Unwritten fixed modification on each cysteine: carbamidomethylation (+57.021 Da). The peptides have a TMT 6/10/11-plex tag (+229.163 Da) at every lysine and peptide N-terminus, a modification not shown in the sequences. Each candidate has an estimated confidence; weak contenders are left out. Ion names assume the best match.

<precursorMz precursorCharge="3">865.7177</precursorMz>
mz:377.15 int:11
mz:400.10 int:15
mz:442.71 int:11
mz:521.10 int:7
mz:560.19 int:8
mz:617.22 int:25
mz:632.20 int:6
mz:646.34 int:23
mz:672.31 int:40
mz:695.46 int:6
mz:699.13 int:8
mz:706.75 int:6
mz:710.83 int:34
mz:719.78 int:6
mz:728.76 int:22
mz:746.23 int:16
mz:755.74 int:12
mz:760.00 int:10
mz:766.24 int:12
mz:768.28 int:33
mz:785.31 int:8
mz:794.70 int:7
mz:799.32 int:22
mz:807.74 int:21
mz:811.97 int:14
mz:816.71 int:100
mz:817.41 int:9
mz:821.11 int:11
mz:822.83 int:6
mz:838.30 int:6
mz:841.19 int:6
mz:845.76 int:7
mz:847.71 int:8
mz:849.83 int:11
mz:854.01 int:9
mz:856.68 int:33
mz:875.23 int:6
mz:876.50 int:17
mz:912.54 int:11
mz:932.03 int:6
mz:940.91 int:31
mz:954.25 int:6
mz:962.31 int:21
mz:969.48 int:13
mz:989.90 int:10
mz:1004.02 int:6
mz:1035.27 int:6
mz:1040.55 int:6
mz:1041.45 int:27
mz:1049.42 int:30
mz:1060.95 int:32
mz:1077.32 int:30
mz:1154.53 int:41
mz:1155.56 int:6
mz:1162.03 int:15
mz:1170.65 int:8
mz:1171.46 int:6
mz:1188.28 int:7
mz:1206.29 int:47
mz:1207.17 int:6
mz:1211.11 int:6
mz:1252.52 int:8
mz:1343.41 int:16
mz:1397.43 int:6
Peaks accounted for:
| m/z | ion |
|---|---|
| 1206.29 | y10 |
| 1154.53 | b9-98 |
| 672.31 | y11^2 |
| 710.83 | b11-98^2 |
| 768.28 | b12-98^2 |
| 940.91 | b15-98^2 |
| 1077.32 | y9 |
| 1049.42 | b17-98^2 |
| 1041.45 | b8-98 |
| 617.22 | y5 |
| 646.34 | b10-98^2 |
| 799.32 | b6-98 |
| 728.76 | y12^2 |
| 962.31 | y8 |
| 876.50 | b14-98^2 |
| 1343.41 | y11 |
| 746.23 | y6 |
| 400.10 | y3 |
| 1162.03 | b19-98^2 |
| 811.97 | b13-98^2 |
| 969.48 | b16-98^2 |
| 377.15 | b1 |
| 849.83 | y14^2 |
| 989.90 | b15^2 |
| 760.00 | b11^2 |
| 817.41 | b12^2 |
| 1252.52 | b9 |
| 560.19 | y4 |
| 1188.28 | y10-18 |
| 719.78 | y12-18^2 |
| 1207.17 | y10 iso1 |
| 695.46 | b10^2 |
| 875.23 | y7 |
| 1155.56 | b9-98 iso1 |
| 1211.11 | b19^2 |
Possible identities:
  FPAQGS(ph)IEIHEDSEEGCPQR	99%
Formula: C103[13C]4H165N29[15N]O41PS; Calculated monoisotopic mass: 2594.1311 Da; Mass error: +0.1 ppm; Matched intensity: 63%; Observed mass: 2594.131 Da

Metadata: Origin (species): Homo sapiens. Analysis was carried out on Orbitrap Fusion. Low-resolution MS/MS; allow 0.5 m/z on fragment masses.